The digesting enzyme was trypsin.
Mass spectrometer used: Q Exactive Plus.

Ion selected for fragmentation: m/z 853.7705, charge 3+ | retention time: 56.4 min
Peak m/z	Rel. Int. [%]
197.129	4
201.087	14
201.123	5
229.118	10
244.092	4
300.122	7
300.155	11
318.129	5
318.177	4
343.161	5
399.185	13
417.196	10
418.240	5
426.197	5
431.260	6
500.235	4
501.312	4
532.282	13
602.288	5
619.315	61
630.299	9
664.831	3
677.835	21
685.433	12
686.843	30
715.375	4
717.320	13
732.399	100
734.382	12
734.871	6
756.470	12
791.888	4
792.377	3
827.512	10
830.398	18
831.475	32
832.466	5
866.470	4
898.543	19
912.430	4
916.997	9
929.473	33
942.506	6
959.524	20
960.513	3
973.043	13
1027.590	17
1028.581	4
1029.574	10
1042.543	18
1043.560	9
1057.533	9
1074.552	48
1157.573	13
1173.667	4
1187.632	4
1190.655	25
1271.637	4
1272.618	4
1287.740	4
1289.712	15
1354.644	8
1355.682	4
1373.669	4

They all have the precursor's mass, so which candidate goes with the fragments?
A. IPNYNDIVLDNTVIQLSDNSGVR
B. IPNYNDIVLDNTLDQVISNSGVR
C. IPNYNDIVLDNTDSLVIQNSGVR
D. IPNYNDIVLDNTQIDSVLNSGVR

B, that is, IPNYNDIVLDNTLDQVISNSGVR.

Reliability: very strong, 99%
Explained peaks: {"418.240": "y(4)", "532.282": "y(5)", "619.315": "y(6)", "732.399": "y(7)", "831.475": "y(8)", "959.524": "y(9)", "1074.552": "y(10)", "1187.632": "y(11)", "602.288": "b(5)", "717.320": "b(6)", "830.398": "b(7)", "929.473": "b(8)", "1042.543": "b(9)", "1157.573": "b(10)", "1271.637": "b(11)", "715.375": "y(7)-NH3", "942.506": "y(9)-NH3", "1057.533": "y(10)-NH3", "912.430": "b(8)-NH3", "1354.644": "b(12)-H2O", "201.123": "internal IS", "229.118": "internal DI", "244.092": "internal DQ", "343.161": "internal NDI"}